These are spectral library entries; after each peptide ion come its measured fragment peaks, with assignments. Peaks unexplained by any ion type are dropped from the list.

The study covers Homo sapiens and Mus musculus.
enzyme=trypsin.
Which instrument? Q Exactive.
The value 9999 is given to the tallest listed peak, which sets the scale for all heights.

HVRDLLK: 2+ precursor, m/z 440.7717
-----
72.081 = 1811 = V immonium
84.081 = 5887 = K-NH3 immonium
86.097 = 8832 = L/I immonium
101.107 = 576 = K immonium
110.071 = 8189 = H immonium
112.087 = 440 = R-NH3 immonium
129.102 = 8022 = y1-H2O
130.086 = 6477 = y1-NH3
147.112 = 9999 = y1
209.139 = 2220 = a2
237.134 = 1455 = b2
254.633 = 3235 = b4²⁺
260.197 = 1320 = y2
311.176 = 4290 = b5²⁺
367.717 = 3895 = b6²⁺
373.283 = 916 = y3
431.766 = 1705 = parent-H2O²⁺
432.259 = 3536 = parent-NH3²⁺
491.235 = 481 = b4-NH3
508.262 = 2886 = b4
593.349 = 882 = a5
604.319 = 485 = b5-NH3
621.344 = 2655 = b5
644.407 = 1370 = y5
706.433 = 1948 = a6
734.430 = 3700 = b6
743.474 = 1655 = y6
-----
Match confidence: 99%

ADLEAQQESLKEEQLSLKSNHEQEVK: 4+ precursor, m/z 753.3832
-----
246.180 = 1615 = y2
272.162 = 752 = a3
300.155 = 2316 = b3
314.169 = 691 = LEA internal
358.160 = 711 = DLE internal
429.196 = 1152 = b4
503.281 = 651 = y4
709.368 = 795 = y18³⁺
826.415 = 1254 = y14-NH3²⁺
837.770 = 946 = y21³⁺
861.438 = 5773 = y22³⁺
861.772 = 9999 = y22³⁺ 13C
904.455 = 4496 = y23³⁺
942.152 = 1901 = y24³⁺
963.505 = 1093 = y16²⁺
970.456 = 2040 = y8
980.486 = 830 = y25³⁺
1063.565 = 1383 = y18²⁺
1098.543 = 799 = y9
1099.547 = 855 = y9 13C
1128.076 = 944 = y19²⁺
1128.578 = 2000 = y19²⁺ 13C
1183.589 = 650 = y20-NH3²⁺
1192.099 = 697 = y20²⁺
1298.655 = 738 = y11
-----
Match confidence: 99%